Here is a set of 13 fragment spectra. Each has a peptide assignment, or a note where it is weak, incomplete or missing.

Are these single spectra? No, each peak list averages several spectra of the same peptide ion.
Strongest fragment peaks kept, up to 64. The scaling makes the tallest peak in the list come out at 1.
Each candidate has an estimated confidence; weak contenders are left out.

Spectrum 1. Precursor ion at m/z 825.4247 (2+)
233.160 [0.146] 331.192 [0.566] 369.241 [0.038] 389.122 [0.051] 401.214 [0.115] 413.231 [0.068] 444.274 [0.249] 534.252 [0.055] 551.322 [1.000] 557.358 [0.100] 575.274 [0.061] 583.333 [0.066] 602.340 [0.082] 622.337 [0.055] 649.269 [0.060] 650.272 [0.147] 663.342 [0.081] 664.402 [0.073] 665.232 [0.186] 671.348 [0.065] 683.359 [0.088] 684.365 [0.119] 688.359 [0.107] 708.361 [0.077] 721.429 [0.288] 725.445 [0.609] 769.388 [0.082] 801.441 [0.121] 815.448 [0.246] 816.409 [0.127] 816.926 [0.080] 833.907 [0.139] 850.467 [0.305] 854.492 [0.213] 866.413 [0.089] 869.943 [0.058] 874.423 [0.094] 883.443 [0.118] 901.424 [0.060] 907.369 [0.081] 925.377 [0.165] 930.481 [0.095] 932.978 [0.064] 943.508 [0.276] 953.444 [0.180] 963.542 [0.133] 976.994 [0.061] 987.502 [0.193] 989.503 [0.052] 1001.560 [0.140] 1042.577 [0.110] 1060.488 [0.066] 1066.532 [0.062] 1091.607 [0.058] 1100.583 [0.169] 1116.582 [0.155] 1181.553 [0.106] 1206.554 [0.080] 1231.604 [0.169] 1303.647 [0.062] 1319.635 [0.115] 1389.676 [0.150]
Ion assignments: {"233.160": "a(2)", "331.192": "y(3)", "389.122": "internal-SADD", "401.214": "b(4)-H2O", "444.274": "y(4)", "534.252": "b(5)", "557.358": "y(5)", "649.269": "b(6)", "725.445": "y(7)", "816.409": "precursor-H2O++", "854.492": "y(8)", "907.369": "b(8)-H2O", "925.377": "b(8)", "1001.560": "y(9)", "1116.582": "y(10)", "1206.554": "b(11)", "1231.604": "y(11)", "1319.635": "b(12)", "1389.676": "y(13)"}
Candidate: FLSADDFEPALIPSK
Reliability: 99%
Share of listed intensity explained: 37%; Backbone bonds with an ion: 9 of 14

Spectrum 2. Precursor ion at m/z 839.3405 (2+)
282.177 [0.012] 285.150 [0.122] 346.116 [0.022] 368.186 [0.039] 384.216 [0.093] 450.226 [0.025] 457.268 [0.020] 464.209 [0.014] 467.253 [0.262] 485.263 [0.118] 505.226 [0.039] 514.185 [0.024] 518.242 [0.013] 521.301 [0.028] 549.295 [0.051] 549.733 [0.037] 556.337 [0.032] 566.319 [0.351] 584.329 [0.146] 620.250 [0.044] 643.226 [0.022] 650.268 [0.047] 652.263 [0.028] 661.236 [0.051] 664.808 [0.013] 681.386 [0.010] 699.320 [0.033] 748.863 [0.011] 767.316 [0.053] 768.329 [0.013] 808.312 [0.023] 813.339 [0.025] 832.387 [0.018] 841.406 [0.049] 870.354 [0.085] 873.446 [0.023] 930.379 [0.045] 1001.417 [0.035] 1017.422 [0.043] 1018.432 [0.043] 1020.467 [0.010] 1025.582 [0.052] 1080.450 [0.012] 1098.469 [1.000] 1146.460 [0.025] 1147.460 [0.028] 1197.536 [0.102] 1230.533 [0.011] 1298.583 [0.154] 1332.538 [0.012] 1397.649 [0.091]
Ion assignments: {"346.116": "b(3)", "464.209": "y(4)", "514.185": "b(4)-H2O", "643.226": "b(5)-H2O", "650.268": "y(6)", "661.236": "b(5)", "808.312": "b(6)", "813.339": "y(7)", "870.354": "y(8)", "1017.422": "y(9)", "1018.432": "y(9) 13C", "1146.460": "y(10)", "1147.460": "y(10) 13C", "1332.538": "y(11)"}
Candidate: ESEWEFGYN(+0.98)AMADK
Reliability: 90%
Share of listed intensity explained: 13%; Backbone bonds with an ion: 7 of 13

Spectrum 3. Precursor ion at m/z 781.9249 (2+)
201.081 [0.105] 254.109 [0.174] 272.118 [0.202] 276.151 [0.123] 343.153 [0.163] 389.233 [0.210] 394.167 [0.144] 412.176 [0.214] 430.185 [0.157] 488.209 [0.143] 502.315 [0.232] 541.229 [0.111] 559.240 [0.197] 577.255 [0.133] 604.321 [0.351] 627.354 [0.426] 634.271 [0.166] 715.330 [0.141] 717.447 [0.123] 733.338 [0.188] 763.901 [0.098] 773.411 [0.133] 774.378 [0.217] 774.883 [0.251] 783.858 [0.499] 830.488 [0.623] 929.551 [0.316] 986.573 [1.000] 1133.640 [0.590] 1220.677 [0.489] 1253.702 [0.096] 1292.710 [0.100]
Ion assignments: {"201.081": "b(2)", "254.109": "b(3)-H2O", "272.118": "b(3)", "276.151": "y(2)", "343.153": "b(4)", "389.233": "y(3)", "412.176": "b(5)-H2O", "430.185": "b(5)", "502.315": "y(4)", "559.240": "b(6)-H2O", "577.255": "b(6)", "634.271": "b(7)", "715.330": "b(8)-H2O", "733.338": "b(8)", "773.411": "precursor-NH3++", "830.488": "y(7)", "929.551": "y(8)", "986.573": "y(9)", "1133.640": "y(10)", "1220.677": "y(11)"}
Candidate: EAAASFGVNTLLIEK
Reliability: 99%
Share of listed intensity explained: 68%; Backbone bonds with an ion: 10 of 14

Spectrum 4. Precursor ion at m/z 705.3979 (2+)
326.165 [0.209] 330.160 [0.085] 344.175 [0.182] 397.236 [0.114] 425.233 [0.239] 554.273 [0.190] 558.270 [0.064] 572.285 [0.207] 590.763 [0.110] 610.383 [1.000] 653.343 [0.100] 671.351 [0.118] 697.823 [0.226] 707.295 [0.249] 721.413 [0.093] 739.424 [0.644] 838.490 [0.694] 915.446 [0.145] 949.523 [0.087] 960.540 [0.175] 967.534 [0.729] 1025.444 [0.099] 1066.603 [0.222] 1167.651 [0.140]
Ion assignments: {"326.165": "b(3)-H2O", "330.160": "internal-TVE", "344.175": "b(3)", "425.233": "b(4)-H2O", "554.273": "b(5)-H2O", "572.285": "b(5)", "610.383": "y(6)", "653.343": "b(6)-H2O", "671.351": "b(6)", "721.413": "y(7)-H2O", "739.424": "y(7)", "838.490": "y(8)", "949.523": "y(9)-H2O", "967.534": "y(9)", "1066.603": "y(10)", "1167.651": "y(11)"}
Candidate: ELTVEVEPPVVAK
Reliability: 99%
Share of listed intensity explained: 81%; Backbone bonds with an ion: 6 of 12

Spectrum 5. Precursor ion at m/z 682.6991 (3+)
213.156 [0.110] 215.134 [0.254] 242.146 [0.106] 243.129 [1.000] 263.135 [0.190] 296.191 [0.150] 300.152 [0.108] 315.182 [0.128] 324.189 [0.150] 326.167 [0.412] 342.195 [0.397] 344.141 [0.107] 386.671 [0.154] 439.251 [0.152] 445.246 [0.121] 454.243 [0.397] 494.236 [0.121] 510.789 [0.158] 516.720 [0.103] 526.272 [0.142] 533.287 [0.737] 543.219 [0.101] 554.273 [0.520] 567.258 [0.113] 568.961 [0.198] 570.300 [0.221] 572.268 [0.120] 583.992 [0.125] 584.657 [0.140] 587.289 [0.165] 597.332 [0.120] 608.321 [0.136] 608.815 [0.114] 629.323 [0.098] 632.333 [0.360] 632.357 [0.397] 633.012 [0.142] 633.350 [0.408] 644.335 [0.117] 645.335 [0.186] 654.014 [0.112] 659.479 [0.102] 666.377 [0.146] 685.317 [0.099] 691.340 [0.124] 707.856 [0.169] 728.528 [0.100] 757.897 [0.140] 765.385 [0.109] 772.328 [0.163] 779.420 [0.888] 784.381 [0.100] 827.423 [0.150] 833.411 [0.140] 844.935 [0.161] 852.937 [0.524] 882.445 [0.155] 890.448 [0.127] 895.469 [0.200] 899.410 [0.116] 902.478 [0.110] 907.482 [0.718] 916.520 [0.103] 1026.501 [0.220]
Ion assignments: {"213.156": "internal-LV", "215.134": "a(2)", "242.146": "internal-LQ", "243.129": "b(2)", "324.189": "b(3)-H2O", "326.167": "internal-PID", "342.195": "b(3)", "344.141": "internal-DLD", "439.251": "b(4)", "445.246": "y(8)-H2O++", "454.243": "y(8)++", "510.789": "y(9)++", "533.287": "y(5)", "554.273": "internal-PIDLD", "568.961": "y(15)+++", "632.357": "y(6)", "685.317": "internal-PIDLDM", "779.420": "y(7)", "852.937": "y(15)++", "890.448": "y(8)-NH3", "895.469": "b(8)", "902.478": "y(16)++", "907.482": "y(8)", "1026.501": "b(9)"}
Candidate: ELVPIDLDMLQFVGESLK
Reliability: 99%
Share of listed intensity explained: 58%; Backbone bonds with an ion: 9 of 17

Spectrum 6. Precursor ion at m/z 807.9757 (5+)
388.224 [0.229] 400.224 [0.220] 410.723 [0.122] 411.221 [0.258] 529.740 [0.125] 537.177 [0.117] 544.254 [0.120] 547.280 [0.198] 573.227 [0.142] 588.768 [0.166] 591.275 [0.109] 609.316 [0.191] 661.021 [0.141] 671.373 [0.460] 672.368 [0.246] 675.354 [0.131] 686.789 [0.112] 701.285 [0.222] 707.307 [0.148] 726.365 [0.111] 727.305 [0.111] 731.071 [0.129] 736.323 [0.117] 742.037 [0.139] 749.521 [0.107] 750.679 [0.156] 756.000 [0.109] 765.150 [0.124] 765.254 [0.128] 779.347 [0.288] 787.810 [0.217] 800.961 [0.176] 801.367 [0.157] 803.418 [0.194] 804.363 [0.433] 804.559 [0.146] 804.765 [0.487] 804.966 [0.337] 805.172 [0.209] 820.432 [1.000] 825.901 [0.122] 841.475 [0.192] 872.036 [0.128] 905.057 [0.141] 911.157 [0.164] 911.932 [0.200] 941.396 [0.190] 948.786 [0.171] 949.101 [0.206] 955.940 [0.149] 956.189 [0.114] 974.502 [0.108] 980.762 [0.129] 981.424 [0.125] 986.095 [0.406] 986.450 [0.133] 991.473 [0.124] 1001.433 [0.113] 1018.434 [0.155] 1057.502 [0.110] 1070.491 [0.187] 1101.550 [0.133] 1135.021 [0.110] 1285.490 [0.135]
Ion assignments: {"400.224": "y(3)", "410.723": "y(7)++", "588.768": "b(11)-NH3++", "707.307": "y(18)+++", "756.000": "b(20)+++", "803.418": "y(7)-NH3", "804.363": "precursor-H2O^5", "804.559": "precursor-NH3^5", "804.765": "precursor-NH3^5 13C", "804.966": "precursor-NH3^5 13C2", "805.172": "precursor-NH3^5 13C3", "820.432": "y(7)"}
Candidate: ESPHQAEGTQKPVFDHQDSFTNETQDYVPSHVPQR
Reliability: 60%

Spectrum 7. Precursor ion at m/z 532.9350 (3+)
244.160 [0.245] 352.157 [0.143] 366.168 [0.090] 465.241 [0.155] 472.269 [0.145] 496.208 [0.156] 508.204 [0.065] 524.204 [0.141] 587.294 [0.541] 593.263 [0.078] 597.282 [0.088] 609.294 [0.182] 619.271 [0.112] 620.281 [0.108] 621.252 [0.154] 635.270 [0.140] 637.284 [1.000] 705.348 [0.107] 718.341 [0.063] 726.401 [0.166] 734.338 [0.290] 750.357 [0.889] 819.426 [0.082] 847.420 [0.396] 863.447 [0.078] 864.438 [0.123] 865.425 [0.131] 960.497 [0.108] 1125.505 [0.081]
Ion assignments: {"244.160": "y(2)", "352.157": "internal-VDH", "366.168": "internal-DHL", "465.241": "internal-VDHL", "472.269": "y(4)", "496.208": "a(5)", "524.204": "b(5)", "587.294": "y(5)", "609.294": "a(6)", "619.271": "b(6)-H2O", "637.284": "b(6)", "734.338": "b(7)", "750.357": "y(6)", "819.426": "a(8)", "847.420": "b(8)", "863.447": "y(7)", "960.497": "y(8)", "1125.505": "b(10)"}
Candidate: GDVDHLPIYDLDPK
Reliability: 99%
Share of listed intensity explained: 80%; Backbone bonds with an ion: 7 of 13

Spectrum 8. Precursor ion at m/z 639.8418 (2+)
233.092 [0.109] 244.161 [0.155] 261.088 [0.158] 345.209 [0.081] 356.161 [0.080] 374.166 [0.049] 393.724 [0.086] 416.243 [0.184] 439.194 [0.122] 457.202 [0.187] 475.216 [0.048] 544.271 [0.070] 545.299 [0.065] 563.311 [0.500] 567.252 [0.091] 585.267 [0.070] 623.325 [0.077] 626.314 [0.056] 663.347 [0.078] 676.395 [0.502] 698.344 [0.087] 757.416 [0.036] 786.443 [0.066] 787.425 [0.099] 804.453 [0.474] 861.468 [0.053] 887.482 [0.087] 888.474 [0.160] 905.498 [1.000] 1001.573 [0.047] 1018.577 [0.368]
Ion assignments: {"233.092": "a(2)", "244.161": "y(2)", "261.088": "b(2)", "345.209": "y(3)", "356.161": "b(3)-H2O", "374.166": "b(3)", "393.724": "y(7)-H2O++", "416.243": "y(4)", "457.202": "b(4)-H2O", "475.216": "b(4)", "545.299": "y(5)-H2O", "563.311": "y(5)", "585.267": "b(5)-H2O", "676.395": "y(6)", "698.344": "b(6)-H2O", "786.443": "y(7)-H2O", "787.425": "y(7)-NH3", "804.453": "y(7)", "887.482": "y(8)-H2O", "888.474": "y(8)-NH3", "905.498": "y(8)", "1018.577": "y(9)"}
Candidate: EMITQIFATPK
Reliability: 99%
Share of listed intensity explained: 88%; Backbone bonds with an ion: 8 of 10

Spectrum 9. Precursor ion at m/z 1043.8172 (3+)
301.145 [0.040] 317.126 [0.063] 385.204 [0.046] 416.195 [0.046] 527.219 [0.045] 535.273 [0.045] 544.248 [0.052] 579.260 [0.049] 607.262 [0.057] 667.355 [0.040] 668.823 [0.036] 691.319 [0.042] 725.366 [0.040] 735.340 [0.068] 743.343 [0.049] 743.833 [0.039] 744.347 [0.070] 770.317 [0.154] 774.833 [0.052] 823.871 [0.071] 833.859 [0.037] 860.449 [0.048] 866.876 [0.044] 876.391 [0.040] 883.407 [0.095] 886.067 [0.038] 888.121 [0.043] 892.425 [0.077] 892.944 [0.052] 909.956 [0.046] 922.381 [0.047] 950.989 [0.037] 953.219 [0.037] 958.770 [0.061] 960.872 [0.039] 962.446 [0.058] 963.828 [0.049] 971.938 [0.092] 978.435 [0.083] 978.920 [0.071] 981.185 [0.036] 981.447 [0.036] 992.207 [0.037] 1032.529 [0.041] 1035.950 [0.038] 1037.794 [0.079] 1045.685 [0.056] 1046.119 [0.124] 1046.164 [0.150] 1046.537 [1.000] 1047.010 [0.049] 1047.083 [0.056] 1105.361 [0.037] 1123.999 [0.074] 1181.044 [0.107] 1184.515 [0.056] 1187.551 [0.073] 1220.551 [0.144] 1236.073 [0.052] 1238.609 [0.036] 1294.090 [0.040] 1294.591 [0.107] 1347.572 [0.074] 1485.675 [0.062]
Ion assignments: {"317.126": "b(4)", "385.204": "internal-SPTV", "527.219": "b(6)-NH3", "544.248": "b(6)", "607.262": "y(5)", "691.319": "b(7)", "743.343": "b(14)++", "743.833": "b(14)++ 13C", "744.347": "b(14)++ 13C2", "770.317": "y(6)", "883.407": "y(7)", "962.446": "b(9)", "971.938": "y(16)++", "1035.950": "y(17)++", "1037.794": "precursor-H2O+++", "1123.999": "b(20)++", "1184.515": "y(9)", "1187.551": "b(11)", "1347.572": "y(10)", "1485.675": "b(14)"}
Candidate: GMGANLFDRPQPNSPTVYDWLYSDETR
Reliability: 90%
Share of listed intensity explained: 28%; Backbone bonds with an ion: 12 of 26

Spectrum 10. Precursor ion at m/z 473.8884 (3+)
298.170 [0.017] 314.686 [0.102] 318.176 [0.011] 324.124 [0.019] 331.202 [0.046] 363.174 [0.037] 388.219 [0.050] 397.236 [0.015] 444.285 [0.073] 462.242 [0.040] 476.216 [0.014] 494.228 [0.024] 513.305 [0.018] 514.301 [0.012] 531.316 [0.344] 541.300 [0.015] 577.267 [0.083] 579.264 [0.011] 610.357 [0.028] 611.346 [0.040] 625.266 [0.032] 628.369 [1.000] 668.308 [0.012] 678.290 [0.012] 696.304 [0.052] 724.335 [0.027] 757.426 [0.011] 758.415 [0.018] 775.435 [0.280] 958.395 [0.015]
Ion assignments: {"324.124": "b(3)", "363.174": "y(3)", "462.242": "y(4)", "476.216": "b(5)-H2O", "494.228": "b(5)", "577.267": "y(5)", "625.266": "b(6)", "668.308": "a(7)", "678.290": "b(7)-H2O", "696.304": "b(7)", "724.335": "y(6)", "958.395": "b(9)"}
Candidate: EGHIGMAFDVMGR
Reliability: 90%
Share of listed intensity explained: 15%; Backbone bonds with an ion: 7 of 12

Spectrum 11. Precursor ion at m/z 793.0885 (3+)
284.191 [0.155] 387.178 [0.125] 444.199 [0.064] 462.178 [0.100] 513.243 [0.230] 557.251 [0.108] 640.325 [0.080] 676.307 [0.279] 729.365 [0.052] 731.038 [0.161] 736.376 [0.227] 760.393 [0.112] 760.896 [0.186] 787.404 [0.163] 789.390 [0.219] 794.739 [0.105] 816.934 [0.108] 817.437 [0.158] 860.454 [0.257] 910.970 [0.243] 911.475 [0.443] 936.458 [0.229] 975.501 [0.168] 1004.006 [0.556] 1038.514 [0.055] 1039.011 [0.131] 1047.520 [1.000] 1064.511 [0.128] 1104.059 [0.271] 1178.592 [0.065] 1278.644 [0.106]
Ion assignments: {"284.191": "b(3)", "387.178": "internal-LSGE", "513.243": "y(4)", "640.325": "b(7)-H2O", "676.307": "y(5)", "736.376": "y(19)+++", "760.393": "y(12)++", "760.896": "y(12)++ 13C", "787.404": "precursor-NH3+++", "789.390": "y(6)", "816.934": "y(13)++", "817.437": "y(13)++ 13C", "860.454": "y(14)++", "910.970": "y(15)++", "911.475": "y(15)++ 13C", "936.458": "y(7)", "975.501": "y(16)++", "1004.006": "y(17)++", "1038.514": "y(18)-H2O++", "1039.011": "y(18)-NH3++", "1047.520": "y(18)++", "1064.511": "y(8)", "1104.059": "y(19)++", "1278.644": "y(10)"}
Candidate: GILSGETSIQLTLQFLYSHNR
Reliability: 99%
Share of listed intensity explained: 90%; Backbone bonds with an ion: 14 of 20

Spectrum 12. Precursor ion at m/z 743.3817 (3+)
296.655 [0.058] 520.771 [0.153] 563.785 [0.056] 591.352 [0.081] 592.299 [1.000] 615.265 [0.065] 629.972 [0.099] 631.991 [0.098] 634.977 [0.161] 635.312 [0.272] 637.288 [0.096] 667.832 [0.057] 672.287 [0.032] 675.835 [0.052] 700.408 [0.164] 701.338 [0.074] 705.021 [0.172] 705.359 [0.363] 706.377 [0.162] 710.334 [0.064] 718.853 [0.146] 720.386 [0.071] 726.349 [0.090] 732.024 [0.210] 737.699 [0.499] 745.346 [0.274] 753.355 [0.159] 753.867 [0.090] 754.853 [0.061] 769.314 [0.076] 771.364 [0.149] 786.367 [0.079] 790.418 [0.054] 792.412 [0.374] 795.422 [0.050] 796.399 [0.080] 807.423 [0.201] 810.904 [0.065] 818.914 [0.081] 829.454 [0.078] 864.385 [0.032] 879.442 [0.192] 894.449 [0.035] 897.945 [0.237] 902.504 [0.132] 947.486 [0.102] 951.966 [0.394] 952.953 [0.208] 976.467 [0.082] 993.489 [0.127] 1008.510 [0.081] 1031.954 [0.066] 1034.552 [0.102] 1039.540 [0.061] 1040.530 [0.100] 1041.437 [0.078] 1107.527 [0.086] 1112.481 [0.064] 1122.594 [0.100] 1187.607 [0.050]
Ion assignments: {"296.655": "y(5)++", "591.352": "b(6)", "592.299": "y(5)", "710.334": "b(14)-NH3++", "718.853": "b(14)++", "720.386": "b(7)", "737.699": "precursor-NH3+++", "753.355": "b(15)-H2O++", "753.867": "b(15)-NH3++", "754.853": "y(14)++", "792.412": "y(7)", "807.423": "b(8)", "818.914": "b(16)++", "879.442": "y(8)", "902.504": "b(9)-H2O", "976.467": "y(9)-NH3", "993.489": "y(9)", "1034.552": "b(10)", "1107.527": "y(10)"}
Candidate: GLVHALESLNSNNSSLPSNFK
Reliability: 90%
Share of listed intensity explained: 42%; Backbone bonds with an ion: 9 of 20

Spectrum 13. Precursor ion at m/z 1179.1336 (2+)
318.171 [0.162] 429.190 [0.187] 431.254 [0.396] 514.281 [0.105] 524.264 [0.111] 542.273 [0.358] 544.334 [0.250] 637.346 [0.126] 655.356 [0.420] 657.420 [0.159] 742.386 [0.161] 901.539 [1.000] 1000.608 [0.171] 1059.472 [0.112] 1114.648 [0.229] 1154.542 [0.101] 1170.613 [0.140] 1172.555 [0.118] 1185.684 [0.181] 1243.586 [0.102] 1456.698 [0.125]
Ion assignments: {"318.171": "y(3)", "429.190": "b(4)", "431.254": "y(4)", "514.281": "a(5)", "524.264": "b(5)-H2O", "542.273": "b(5)", "544.334": "y(5)", "637.346": "b(6)-H2O", "655.356": "b(6)", "657.420": "y(6)", "742.386": "b(7)", "901.539": "y(8)", "1000.608": "y(9)", "1059.472": "b(10)", "1114.648": "y(10)", "1154.542": "b(11)-H2O", "1170.613": "precursor-NH3++", "1172.555": "b(11)", "1185.684": "y(11)", "1243.586": "b(12)", "1456.698": "b(14)"}
Candidate: ELDALLSDDSLANVPFLILGNK
Reliability: 99%
Share of listed intensity explained: 100%; Backbone bonds with an ion: 13 of 21

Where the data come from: Sampled organism(s): Zea mays. Fragmentation mode: CID.